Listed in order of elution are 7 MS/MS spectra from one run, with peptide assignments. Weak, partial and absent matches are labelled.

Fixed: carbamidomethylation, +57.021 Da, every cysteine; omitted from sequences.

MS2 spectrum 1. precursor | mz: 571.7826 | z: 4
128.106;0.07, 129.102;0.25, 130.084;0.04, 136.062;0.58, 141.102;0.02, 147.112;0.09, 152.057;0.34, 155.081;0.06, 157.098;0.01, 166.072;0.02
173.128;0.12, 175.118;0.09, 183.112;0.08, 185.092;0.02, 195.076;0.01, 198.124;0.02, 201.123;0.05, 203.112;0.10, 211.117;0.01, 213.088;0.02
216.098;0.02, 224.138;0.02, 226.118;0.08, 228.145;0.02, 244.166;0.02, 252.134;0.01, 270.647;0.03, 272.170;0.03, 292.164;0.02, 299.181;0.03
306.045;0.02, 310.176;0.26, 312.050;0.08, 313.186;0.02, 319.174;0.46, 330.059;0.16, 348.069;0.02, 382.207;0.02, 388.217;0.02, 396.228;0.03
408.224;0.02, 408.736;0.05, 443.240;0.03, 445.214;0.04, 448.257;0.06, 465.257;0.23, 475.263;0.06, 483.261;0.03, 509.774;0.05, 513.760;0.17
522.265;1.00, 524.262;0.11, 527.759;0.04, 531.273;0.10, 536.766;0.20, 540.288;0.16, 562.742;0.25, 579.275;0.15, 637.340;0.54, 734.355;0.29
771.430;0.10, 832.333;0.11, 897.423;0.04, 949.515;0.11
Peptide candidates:
#1 VTENGGSPQGIKS[Phospho]PSKPPGPNR (prob. 90%)
Calculated mass: 2283.1009 Da
What each peak is: 173.128 [a2] | 175.118 [y1] | 183.112 [b2-H2O] | 201.123 [b2] | 252.134 [int(PPG)] | 270.647 [y5^2] | 313.186 [int(PSK)] | 319.174 [y6^2] | 443.240 [y4] | 475.263 [y9^2] | 509.774 [y10-H3PO4^2] | 540.288 [y5] | 637.340 [y6] | 771.430 [y15-H3PO4^2] | 949.515 [y9]

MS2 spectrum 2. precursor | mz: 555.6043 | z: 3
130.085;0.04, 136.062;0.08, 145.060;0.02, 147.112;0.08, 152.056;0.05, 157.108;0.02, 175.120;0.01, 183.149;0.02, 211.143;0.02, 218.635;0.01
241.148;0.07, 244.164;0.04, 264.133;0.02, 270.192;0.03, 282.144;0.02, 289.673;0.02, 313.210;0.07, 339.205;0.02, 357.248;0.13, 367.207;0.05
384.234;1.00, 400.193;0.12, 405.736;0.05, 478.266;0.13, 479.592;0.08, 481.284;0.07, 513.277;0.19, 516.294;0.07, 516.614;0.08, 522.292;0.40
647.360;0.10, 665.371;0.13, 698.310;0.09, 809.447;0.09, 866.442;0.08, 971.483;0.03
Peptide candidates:
#1 RINPPSSGGTSSS[Phospho]PIK (prob. 70%)
#2 RINPPSSGGTS[Phospho]SSPIK (prob. 15%)
#3 RINPPSSGGTSS[Phospho]SPIK (prob. 10%)
The doubt is over which residue is modified.
What each peak is under the best match: 130.085 [y1-NH3] | 145.060 [int(SG)] | 147.112 [y1] | 183.149 [int(PI-CO)] | 211.143 [int(PI)] | 241.148 [b4^2] | 264.133 [int(PPS-H2O)] | 270.192 [b2] | 282.144 [int(PPS)] | 289.673 [b5^2] | 357.248 [y3] | 367.207 [b3-NH3] | 384.234 [b3] | 481.284 [b4] | 647.360 [b6-H2O] | 665.371 [b6] | 698.310 [y6] | 866.442 [b9]

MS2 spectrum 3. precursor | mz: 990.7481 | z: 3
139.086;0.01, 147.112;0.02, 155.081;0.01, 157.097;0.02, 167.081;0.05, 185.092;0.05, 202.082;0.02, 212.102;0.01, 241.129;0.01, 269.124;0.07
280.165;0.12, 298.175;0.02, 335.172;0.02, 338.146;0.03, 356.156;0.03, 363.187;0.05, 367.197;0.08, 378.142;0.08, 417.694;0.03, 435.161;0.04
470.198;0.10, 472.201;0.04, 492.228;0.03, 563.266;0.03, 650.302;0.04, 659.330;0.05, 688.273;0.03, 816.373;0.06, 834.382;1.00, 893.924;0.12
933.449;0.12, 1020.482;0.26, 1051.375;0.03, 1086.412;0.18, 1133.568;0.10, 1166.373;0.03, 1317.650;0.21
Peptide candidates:
#1 S[Phospho]PISDNSGCDAPGNSNPSLSVPSSAESEK (prob. 60%)
#2 SPIS[Phospho]DNSGCDAPGNSNPSLSVPSSAESEK (prob. 25%)
#3 SPISDNS[Phospho]GCDAPGNSNPSLSVPSSAESEK (prob. 15%)
The doubt is over which residue is modified.
What each peak is under the best match: 147.112 [y1] | 155.081 [int(PG)] | 157.097 [int(PS-CO)] | 167.081 [b2-H3PO4] | 185.092 [int(PS)] | 202.082 [int(NS)] | 212.102 [int(NP)] | 269.124 [int(PGN)] | 280.165 [b3-H3PO4] | 298.175 [int(PIS)] | 356.156 [int(PGNS)] | 363.187 [y3] | 367.197 [b4-H3PO4] | 378.142 [b3] | 417.694 [y8^2] | 470.198 [int(PGNSN)] | 472.201 [int(PSSAE)] | 492.228 [y4] | 563.266 [y5] | 650.302 [y6] | 659.330 [y13^2] | 816.373 [y8-H2O] | 834.382 [y8] | 893.924 [y18^2] | 933.449 [y9] | 1020.482 [y10] | 1086.412 [b11-H3PO4] | 1133.568 [y11] | 1166.373 [b11-H2O] | 1317.650 [y13]

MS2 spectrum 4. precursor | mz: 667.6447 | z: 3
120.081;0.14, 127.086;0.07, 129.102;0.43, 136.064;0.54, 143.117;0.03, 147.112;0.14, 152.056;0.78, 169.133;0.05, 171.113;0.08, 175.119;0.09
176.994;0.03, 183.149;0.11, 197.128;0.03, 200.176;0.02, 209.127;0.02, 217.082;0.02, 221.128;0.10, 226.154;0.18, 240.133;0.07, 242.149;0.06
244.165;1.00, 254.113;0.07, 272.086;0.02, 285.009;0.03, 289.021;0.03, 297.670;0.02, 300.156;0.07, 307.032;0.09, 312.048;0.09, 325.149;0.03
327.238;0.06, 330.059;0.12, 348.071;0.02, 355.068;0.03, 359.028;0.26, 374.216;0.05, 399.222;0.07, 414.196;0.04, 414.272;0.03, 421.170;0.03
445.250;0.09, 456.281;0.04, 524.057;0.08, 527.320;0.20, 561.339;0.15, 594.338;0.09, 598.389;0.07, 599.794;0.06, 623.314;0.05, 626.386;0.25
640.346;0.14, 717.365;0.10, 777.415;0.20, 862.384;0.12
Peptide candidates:
#1 KVVEAVNSDS[Phospho]DSEFGIPK (prob. 50%)
#2 KVVEAVNS[Phospho]DSDSEFGIPK (prob. 50%)
The doubt is over which residue is modified.
What each peak is under the best match: 120.081 [imm F] | 129.102 [y1-H2O] | 147.112 [y1] | 200.176 [a2] | 226.154 [y2-H2O] | 244.165 [y2] | 300.156 [int(VEA)] | 327.238 [b3] | 399.222 [int(VVEA)] | 414.196 [int(EAVN)] | 414.272 [y4] | 421.170 [int(SEFG)] | 456.281 [b4] | 527.320 [b5] | 561.339 [y5] | 598.389 [a6] | 626.386 [b6] | 777.415 [y7]

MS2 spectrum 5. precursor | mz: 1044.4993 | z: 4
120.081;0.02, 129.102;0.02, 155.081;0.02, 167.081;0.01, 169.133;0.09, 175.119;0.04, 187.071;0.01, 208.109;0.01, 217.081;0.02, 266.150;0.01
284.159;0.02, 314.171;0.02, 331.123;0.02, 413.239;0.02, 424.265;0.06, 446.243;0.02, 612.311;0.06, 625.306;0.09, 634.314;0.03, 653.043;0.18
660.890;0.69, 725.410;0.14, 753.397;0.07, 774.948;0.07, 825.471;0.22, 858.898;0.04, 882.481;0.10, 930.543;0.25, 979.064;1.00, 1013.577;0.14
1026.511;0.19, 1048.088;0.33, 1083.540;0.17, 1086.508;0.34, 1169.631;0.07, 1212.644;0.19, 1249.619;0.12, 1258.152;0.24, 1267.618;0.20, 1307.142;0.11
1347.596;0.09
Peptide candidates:
#1 RGPLSQNGS[Phospho]FGPSPVSGGECS[Phospho]PPLTVEPPVRPLSATLNR (prob. 70%)
#2 RGPLSQNGSFGPS[Phospho]PVSGGECS[Phospho]PPLTVEPPVRPLSATLNR (prob. 10%)
The doubt is over which residue is modified.
What each peak is under the best match: 120.081 [imm F] | 155.081 [int(GP)] | 175.119 [y1] | 187.071 [int(GE)] | 266.150 [int(SPV-H2O)] | 284.159 [int(SPV)] | 331.123 [int(SGGE)] | 424.265 [b4] | 634.314 [b13-H3PO4^2] | 653.043 [y18^3] | 660.890 [y12^2] | 725.410 [y13^2] | 753.397 [b7] | 774.948 [y14^2] | 825.471 [y15^2] | 930.543 [y17^2] | 979.064 [y18^2] | 1013.577 [y19-H3PO4^2] | 1026.511 [b10-H3PO4] | 1083.540 [b11-H3PO4] | 1267.618 [b13-H3PO4] | 1347.596 [b13-H2O]

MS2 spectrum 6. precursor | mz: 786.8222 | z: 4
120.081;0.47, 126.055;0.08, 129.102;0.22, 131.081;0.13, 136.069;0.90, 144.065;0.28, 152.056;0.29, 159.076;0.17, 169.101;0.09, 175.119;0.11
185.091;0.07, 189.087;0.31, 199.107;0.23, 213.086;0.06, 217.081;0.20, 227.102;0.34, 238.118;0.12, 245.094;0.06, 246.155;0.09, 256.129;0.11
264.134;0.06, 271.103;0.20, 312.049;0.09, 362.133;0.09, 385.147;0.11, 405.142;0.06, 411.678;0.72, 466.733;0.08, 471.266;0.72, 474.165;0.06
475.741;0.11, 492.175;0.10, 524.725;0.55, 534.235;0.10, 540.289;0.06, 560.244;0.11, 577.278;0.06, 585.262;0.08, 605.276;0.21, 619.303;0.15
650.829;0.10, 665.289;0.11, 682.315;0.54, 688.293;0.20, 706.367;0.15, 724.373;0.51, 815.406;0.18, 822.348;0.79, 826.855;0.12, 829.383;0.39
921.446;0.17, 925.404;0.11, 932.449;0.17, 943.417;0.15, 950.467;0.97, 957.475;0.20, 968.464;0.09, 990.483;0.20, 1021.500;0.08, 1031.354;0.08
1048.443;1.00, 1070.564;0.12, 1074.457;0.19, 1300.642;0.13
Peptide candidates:
#1 DTYSDRS[Phospho]GSSS[Phospho]PDSEITELKFPSINHD (prob. 15%)
#2 DTYS[Phospho]DRSGSSS[Phospho]PDSEITELKFPSINHD (prob. 15%)
#3 DTYSDRSGS[Phospho]SS[Phospho]PDSEITELKFPSINHD (prob. 10%)
#4 DTYS[Phospho]DRS[Phospho]GSSSPDSEITELKFPSINHD (prob. 10%)
The doubt is over which residue is modified.
What each peak is under the best match: 120.081 [imm F] | 189.087 [a2] | 217.081 [b2] | 271.103 [y2] | 362.133 [b3-H2O] | 385.147 [y3] | 585.262 [y5] | 650.829 [y11^2] | 665.289 [y6-NH3] | 682.315 [y6] | 815.406 [y14^2] | 829.383 [y7] | 921.446 [y16^2] | 957.475 [y8] | 1031.354 [b9-H2O] | 1070.564 [y9] | 1300.642 [y11]

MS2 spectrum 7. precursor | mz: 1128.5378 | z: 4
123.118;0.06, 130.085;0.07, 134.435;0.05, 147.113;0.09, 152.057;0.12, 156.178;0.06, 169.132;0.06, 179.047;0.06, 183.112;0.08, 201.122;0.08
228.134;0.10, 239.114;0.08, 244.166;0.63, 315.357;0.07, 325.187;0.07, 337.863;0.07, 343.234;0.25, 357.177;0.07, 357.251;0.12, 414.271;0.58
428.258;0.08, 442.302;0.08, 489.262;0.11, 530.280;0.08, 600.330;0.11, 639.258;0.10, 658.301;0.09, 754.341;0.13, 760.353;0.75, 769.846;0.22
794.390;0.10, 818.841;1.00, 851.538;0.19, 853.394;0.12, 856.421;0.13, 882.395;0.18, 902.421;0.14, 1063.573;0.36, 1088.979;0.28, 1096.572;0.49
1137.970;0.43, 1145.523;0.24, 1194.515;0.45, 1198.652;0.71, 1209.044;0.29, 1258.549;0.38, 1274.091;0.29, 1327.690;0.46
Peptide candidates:
#1 RTQSS[Phospho]GQDGRPQEEPPAEEDLQQITVQVEPACSVEIVVPK (prob. 35%)
#2 RTQS[Phospho]SGQDGRPQEEPPAEEDLQQITVQVEPACSVEIVVPK (prob. 35%)
#3 RT[Phospho]QSSGQDGRPQEEPPAEEDLQQITVQVEPACSVEIVVPK (prob. 15%)
The doubt is over which residue is modified.
What each peak is under the best match: 130.085 [y1-NH3] | 147.113 [y1] | 183.112 [int(TV-H2O)] | 201.122 [int(TV)] | 228.134 [int(VQ)] | 244.166 [y2] | 343.234 [y3] | 357.177 [int(DLQ)] | 442.302 [y4] | 639.258 [int(PPAEED)] | 769.846 [b14-H3PO4^2] | 818.841 [b14^2] | 902.421 [b17-H3PO4^2] | 1088.979 [b20-H3PO4^2] | 1137.970 [b20^2] | 1145.523 [b21-H3PO4^2] | 1194.515 [b21^2] | 1198.652 [y11] | 1258.549 [b22^2] | 1327.690 [y12]

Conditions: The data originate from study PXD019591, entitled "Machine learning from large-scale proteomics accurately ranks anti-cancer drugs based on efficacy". Species: Homo sapiens. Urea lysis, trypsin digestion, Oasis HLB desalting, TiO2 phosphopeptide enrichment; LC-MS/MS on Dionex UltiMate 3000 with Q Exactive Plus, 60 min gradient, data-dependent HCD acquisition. Sample details: material: cancer cell line. Cleaved with trypsin. Measured on Q Exactive Plus.